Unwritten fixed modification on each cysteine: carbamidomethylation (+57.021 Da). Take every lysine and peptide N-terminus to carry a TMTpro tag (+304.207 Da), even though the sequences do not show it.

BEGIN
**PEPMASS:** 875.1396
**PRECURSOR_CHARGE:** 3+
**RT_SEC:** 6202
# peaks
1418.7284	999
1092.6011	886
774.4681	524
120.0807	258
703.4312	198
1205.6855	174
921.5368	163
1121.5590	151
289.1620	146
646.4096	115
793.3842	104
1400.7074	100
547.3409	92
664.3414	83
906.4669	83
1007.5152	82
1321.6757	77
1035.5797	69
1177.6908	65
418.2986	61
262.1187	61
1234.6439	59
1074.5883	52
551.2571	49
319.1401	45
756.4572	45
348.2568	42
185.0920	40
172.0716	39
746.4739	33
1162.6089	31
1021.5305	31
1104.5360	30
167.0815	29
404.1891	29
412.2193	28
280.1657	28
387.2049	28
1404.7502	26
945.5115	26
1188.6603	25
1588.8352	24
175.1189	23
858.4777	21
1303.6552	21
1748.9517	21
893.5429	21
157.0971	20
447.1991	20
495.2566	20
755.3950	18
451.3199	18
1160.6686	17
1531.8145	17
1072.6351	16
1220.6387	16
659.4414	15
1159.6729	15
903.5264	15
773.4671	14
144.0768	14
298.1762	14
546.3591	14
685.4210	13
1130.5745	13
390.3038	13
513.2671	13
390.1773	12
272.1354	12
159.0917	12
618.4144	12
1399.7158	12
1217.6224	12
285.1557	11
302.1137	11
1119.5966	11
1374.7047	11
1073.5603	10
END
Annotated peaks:
175.1189  y1
289.1620  y2
404.1891  y3
551.2571  y4
664.3414  y5
793.3842  y6
906.4669  y7
1007.5152  y8
1121.5590  y9
1234.6439  y10
1321.6757  y11
1418.7284  y12
1531.8145  y13
1588.8352  y14
418.2986  b1
547.3409  b2
646.4096  b3
703.4312  b4
774.4681  b5
921.5368  b6
1035.5797  b7
1092.6011  b8
1205.6855  b9
272.1354  y2-NH3
495.2566  y8-H2O^2+
1104.5360  y9-NH3
1217.6224  y10-NH3
1303.6552  y11-H2O
1400.7074  y12-H2O
685.4210  b4-H2O
756.4572  b5-H2O
903.5264  b6-H2O
1074.5883  b8-H2O
1188.6603  b9-NH3
390.3038  a1
618.4144  a3
746.4739  a5
893.5429  a6
1177.6908  a9
144.0768  internal NG-CO
157.0971  internal VG
167.0815  internal PS-H2O
172.0716  internal NG
185.0920  internal PS
262.1187  internal FN
280.1657  internal LPS-H2O
285.1557  internal NGL
298.1762  internal LPS
319.1401  internal FNG
390.1773  internal GAFN
412.2193  internal PSLN
513.2671  internal PSLNT
120.0807  immonium F
Possible identities:
1) IEVGAFNGLPSLNTLELFDNR (0.99)
Mods: only the fixed ones
Elemental formula: C112[13C]7H188N28[15N]2O36
Calculated mass: 2622.3978 Da
Precursor mass error: -0.3 ppm
Matched intensity: 92%
Protein: Leucine-rich repeat-containing protein 4B (Lrrc4b, P0CC10)
Position in protein: 127-147
Precursor neutral mass: 2622.397 Da
Order taken from the database: none

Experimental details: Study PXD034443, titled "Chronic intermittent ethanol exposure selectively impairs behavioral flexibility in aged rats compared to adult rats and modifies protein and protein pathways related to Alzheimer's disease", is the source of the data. Sample organism: Rattus norvegicus. Sample conditions: material: hippocampus; time: aged (70 weeks old at start); tmt mix: ethanol gavage and water gavage rats; fraction: 9. Peptides were produced with trypsin as the protease. MS instrument: Q Exactive HF.